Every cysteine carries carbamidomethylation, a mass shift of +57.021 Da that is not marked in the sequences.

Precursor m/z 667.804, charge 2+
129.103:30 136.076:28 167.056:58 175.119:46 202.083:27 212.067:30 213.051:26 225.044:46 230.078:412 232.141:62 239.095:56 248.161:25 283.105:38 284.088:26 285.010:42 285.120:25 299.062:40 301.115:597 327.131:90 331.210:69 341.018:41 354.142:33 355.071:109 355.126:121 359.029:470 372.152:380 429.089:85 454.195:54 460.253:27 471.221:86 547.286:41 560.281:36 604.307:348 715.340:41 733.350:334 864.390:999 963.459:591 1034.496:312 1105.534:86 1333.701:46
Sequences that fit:
#1 DNAAVMEGSEVGR: high
Chemical formula: C52H87N17O22S | Monoisotopic mass: 1333.5932 Da | Intensity explained: 80% | Bond coverage: 11 of 12 | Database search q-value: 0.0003 | Residues the ladder does not order: D1-N2
Peak assignments: 175.119 y1, 232.141 y2, 331.210 y3, 460.253 y4, 547.286 y5, 604.307 y6, 733.350 y7, 864.390 y8, 963.459 y9, 1034.496 y10, 1105.534 y11, 230.078 b2, 301.115 b3, 372.152 b4, 471.221 b5, 715.340 y7-H2O, 212.067 b2-H2O, 213.051 b2-NH3, 283.105 b3-H2O, 284.088 b3-NH3, 354.142 b4-H2O, 355.126 b4-NH3, 454.195 b5-NH3, 202.083 a2

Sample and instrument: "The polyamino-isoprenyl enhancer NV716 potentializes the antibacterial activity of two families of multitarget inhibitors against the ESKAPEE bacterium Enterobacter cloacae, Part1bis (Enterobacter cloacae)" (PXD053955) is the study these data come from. This sample is of Enterobacter cloacae origin. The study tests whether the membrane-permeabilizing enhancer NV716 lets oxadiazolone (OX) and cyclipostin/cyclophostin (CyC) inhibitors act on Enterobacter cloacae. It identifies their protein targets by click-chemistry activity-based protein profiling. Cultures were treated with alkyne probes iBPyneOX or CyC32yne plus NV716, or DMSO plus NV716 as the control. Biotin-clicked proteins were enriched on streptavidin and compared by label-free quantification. Protease used: trypsin. Instrument | Q Exactive Plus. Peaks come from MaxQuant's processed lists, in which most multiply charged fragments are given as 1+.